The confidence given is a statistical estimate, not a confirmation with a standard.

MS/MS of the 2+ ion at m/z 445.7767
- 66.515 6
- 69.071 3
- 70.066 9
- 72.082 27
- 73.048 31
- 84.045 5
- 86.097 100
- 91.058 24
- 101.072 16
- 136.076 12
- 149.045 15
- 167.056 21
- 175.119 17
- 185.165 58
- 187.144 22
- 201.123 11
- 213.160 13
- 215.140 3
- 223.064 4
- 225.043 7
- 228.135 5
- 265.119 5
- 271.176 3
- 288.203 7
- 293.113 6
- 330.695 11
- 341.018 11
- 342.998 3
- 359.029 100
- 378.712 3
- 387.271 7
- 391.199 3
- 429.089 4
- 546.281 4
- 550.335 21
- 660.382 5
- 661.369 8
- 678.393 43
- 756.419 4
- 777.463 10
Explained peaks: 175.12 is y(1) +R; 288.20 is y(2) +L; 387.27 is y(3) +V; 550.34 is y(4) +Y; 678.39 is y(5) +Q; 777.46 is y(6) +V; 213.16 is b(2) +IV; 271.18 is y(2)-NH3; 661.37 is y(5)-NH3; 185.17 is a(2); 228.14 is internal VQ; 391.20 is internal VQY; 72.08 is imm V; 84.05 is imm Q-NH3; 86.10 is imm L/I; 101.07 is imm Q; 136.08 is imm Y
Possible identities:
- IVQYVLR: almost certain
Modified residues: none
Monoisotopic mass: 889.5385 Da
Intensity explained: 53%
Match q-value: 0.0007
Source protein: Multifunctional fusion protein (cysC, A1BAB6)
Protein positions: 631-637
Organism: Paracoccus denitrificans
Order not shown by the fragments: none

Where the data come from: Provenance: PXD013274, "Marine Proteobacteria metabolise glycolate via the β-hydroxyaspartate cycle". The sample was taken from Paracoccus denitrificans PD1222. Conditions of this sample: strain: PD1222; material: cells; time: mid-exponential phase; extract: SDS lysate, tryptic peptides (SP3). The peptides result from digestion with trypsin. Recorded on Q Exactive.